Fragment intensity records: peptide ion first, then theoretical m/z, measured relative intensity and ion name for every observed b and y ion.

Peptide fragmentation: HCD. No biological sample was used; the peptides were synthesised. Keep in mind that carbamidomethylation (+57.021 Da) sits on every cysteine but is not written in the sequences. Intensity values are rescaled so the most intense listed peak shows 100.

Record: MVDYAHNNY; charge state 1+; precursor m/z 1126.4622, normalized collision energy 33
#1 231.12:9 b2
#2 296.12:4 y2
#3 346.14:58 b3
#4 410.17:12 y3
#5 509.21:15 b4
#6 547.23:100 y4
#7 580.24:22 b5
#8 618.26:29 y5
#9 717.30:71 b6
#10 781.33:16 y6
#11 831.35:47 b7
#12 896.35:8 y7
#13 945.39:24 b8

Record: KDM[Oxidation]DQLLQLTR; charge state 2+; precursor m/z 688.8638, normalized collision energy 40
#1 175.12:75 y1
#2 244.13:27 b2
#3 276.17:34 y2
#4 389.25:40 y3
#5 391.16:4 b3
#6 506.19:9 b4
#7 517.31:66 y4
#8 630.39:96 y5
#9 634.25:3 b5
#10 743.48:80 y6
#11 747.33:8 b6
#12 860.42:3 b7
#13 871.54:100 y7
#14 986.56:54 y8
#15 1133.60:4 y9
#16 1248.63:6 y10

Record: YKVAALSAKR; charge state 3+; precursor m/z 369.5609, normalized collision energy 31
#1 175.12:37 y1
#2 187.63:3 y3^2
#3 231.15:15 y4^2
#4 287.69:16 y5^2
#5 292.17:11 b2
#6 303.21:12 y2
#7 323.21:23 y6^2
#8 358.72:38 y7^2
#9 374.25:26 y3
#10 391.23:5 b3
#11 408.26:28 y8^2
#12 461.28:100 y4
#13 472.31:16 y9^2
#14 533.31:13 b5
#15 574.37:31 y5
#16 645.40:44 y6
#17 716.44:44 y7
#18 815.51:8 y8

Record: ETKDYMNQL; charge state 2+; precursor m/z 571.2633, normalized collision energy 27
#1 132.10:90 y1
#2 260.16:48 y2
#3 374.20:27 y3
#4 456.22:27 y7^2
#5 474.22:27 b4
#6 637.28:30 b5
#7 768.32:100 b6
#8 882.37:52 b7
#9 1010.42:29 b8

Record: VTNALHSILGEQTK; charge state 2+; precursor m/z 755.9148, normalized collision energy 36
#1 147.11:52 y1
#2 201.12:22 b2
#3 248.16:52 y2
#4 315.17:43 b3
#5 376.22:19 y3
#6 386.20:72 b4
#7 499.29:14 b5
#8 505.26:16 y4
#9 506.77:28 y9^2
#10 562.28:73 y5
#11 568.31:4 b11^2
#12 636.35:38 b6
#13 655.86:5 y12^2
#14 675.37:60 y6
#15 706.38:22 y13^2
#16 723.38:34 b7
#17 788.45:34 y7
#18 836.46:14 b8
#19 875.48:94 y8
#20 949.55:18 b9
#21 1006.57:12 b10
#22 1012.54:100 y9
#23 1125.63:22 y10
#24 1135.61:19 b11
#25 1196.66:5 y11
#26 1263.67:3 b12
#27 1310.71:4 y12

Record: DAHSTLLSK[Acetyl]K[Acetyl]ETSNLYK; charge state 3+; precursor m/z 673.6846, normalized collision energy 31
#1 147.11:31 y1
#2 310.18:40 y2
#3 324.13:18 b3
#4 411.16:13 b4
#5 423.26:25 y3
#6 512.21:19 b5
#7 512.77:12 y8^2
#8 537.30:12 y4
#9 583.31:5 b10^2
#10 597.82:20 y9^2
#11 624.34:17 y5
#12 625.29:55 b6
#13 641.34:5 y10^2
#14 698.36:4 b12^2
#15 725.38:57 y6
#16 738.38:52 b7
#17 825.41:20 b8
#18 854.43:100 y7
#19 855.44:35 b15^2
#20 995.52:21 b9
#21 1024.53:75 y8
#22 1165.62:6 b10
#23 1194.64:5 y9
#24 1281.67:5 y10

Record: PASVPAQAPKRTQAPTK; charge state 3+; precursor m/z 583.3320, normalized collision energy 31
#1 147.11:3 y1
#2 169.10:18 b2
#3 256.13:18 b3
#4 345.21:8 y3
#5 355.20:6 b4
#6 416.25:2 y4
#7 513.81:2 y9^2
#8 549.32:1 y10^2
#9 613.35:3 y11^2
#10 648.87:4 y12^2
#11 697.40:100 y13^2
#12 746.93:6 y14^2
#13 790.45:29 y15^2
#14 801.46:1 y7
#15 825.97:19 y16^2
#16 1026.61:5 y9
#17 1097.64:2 y10

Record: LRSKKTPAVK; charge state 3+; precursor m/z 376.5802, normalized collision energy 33
#1 147.11:75 y1
#2 207.64:51 y4^2
#3 246.18:55 y2
#4 258.16:7 y5^2
#5 270.19:17 b2
#6 307.21:55 b5^2
#7 317.22:39 y3
#8 357.22:15 b3
#9 357.73:22 b6^2
#10 414.27:100 y4
#11 441.78:18 b8^2
#12 485.32:64 b4
#13 491.31:9 b9^2
#14 515.32:24 y5
#15 613.41:58 b5
#16 714.46:9 b6

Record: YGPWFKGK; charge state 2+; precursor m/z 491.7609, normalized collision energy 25
#1 147.11:1 y1
#2 204.13:5 y2
#3 221.09:11 b2
#4 332.23:3 y3
#5 381.72:100 y6^2
#6 410.23:29 y7^2
#7 479.30:10 y4
#8 504.22:1 b4
#9 651.29:2 b5
#10 665.38:7 y5
#11 762.43:15 y6
#12 819.45:15 y7
#13 836.41:1 b7

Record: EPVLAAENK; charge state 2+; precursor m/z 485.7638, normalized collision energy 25
#1 147.11:2 y1
#2 261.16:13 y2
#3 323.18:6 y6^2
#4 326.17:1 b3
#5 372.72:11 y7^2
#6 390.20:10 y3
#7 421.24:44 y8^2
#8 439.26:2 b4
#9 461.24:68 y4
#10 532.27:100 y5
#11 645.36:49 y6
#12 744.43:20 y7

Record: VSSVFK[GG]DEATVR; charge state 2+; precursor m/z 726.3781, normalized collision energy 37
#1 175.12:27 y1
#2 187.11:17 b2
#3 274.14:12 b3
#4 274.19:8 y2
#5 375.24:8 y3
#6 446.27:28 y4
#7 466.74:7 y7^2
#8 540.28:19 y8^2
#9 575.31:49 y5
#10 690.34:94 y6
#11 932.48:69 y7
#12 1079.55:100 y8
#13 1178.62:15 y9
#14 1265.65:18 y10
#15 1352.68:7 y11